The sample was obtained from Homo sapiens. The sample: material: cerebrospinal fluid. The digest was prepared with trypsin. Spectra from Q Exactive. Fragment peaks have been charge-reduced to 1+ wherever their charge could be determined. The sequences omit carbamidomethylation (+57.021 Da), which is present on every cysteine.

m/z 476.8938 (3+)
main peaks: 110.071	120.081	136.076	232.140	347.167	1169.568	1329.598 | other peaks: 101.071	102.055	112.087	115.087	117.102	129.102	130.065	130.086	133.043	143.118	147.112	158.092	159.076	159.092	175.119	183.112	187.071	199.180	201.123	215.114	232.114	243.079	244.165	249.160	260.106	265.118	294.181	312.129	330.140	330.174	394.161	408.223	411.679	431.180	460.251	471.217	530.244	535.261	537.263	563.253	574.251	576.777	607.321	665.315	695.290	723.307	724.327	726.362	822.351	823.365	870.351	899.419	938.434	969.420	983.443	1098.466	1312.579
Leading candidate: SQDSRM[Oxidation]TFRER (good)
PTMs: oxidation on M6
Monoisotopic mass: 1427.6576 Da
Precursor mass error: +1.4 ppm
Matched intensity: 21%
Cleavages seen: 5 of 10
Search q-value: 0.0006
From protein: Neuropeptide S receptor (NPSR1, Q6W5P4)
Taxon: Homo sapiens
Peak assignments:
m/z 101.071: Imm-Q
m/z 102.055: Imm-E
m/z 112.087: Imm-R-NH3
m/z 120.081: Imm-F
m/z 158.092: y1-NH3
m/z 175.119: y1
m/z 411.679: b7 2+
m/z 471.217: precursor-NH3 3+
m/z 563.253: b9 2+
m/z 574.251: b5
m/z 607.321: y4
m/z 822.351: b7
m/z 969.420: b8